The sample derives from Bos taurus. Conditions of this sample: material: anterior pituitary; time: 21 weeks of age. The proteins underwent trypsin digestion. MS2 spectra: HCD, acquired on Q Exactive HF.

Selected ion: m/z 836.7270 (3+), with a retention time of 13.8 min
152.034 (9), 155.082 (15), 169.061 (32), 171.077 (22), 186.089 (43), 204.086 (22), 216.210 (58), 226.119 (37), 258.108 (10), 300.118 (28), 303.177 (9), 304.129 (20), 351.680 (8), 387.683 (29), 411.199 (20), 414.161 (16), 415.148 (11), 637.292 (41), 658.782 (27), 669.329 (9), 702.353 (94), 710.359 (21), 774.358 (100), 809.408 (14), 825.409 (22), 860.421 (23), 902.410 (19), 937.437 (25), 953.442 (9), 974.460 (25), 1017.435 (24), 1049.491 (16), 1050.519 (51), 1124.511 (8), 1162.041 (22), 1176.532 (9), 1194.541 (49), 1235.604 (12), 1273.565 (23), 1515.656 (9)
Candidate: GQPGAP[+15.9949]GVKGEP[+15.9949]GAP[+15.9949]GENGTP[+15.9949]GQTGAR
Confidence: 35%
Alternatives: none
Observed mass: 2507.159 Da
Peak annotations:
- y3, 303.177
- y7, 702.353
- y7++, 351.680
- y9, 860.421
- y10, 974.460
- y13, 1273.565
- y13++, 637.292
- y22++, 1049.491
- y25++, 1162.041
- b2, 186.089
- b5, 411.199
- b14, 1235.604
- b2-NH3, 169.061
- int(PGA), 226.119
- int(GEP[+15.9949]), 300.118
- int(P[+15.9949]GEN), 414.161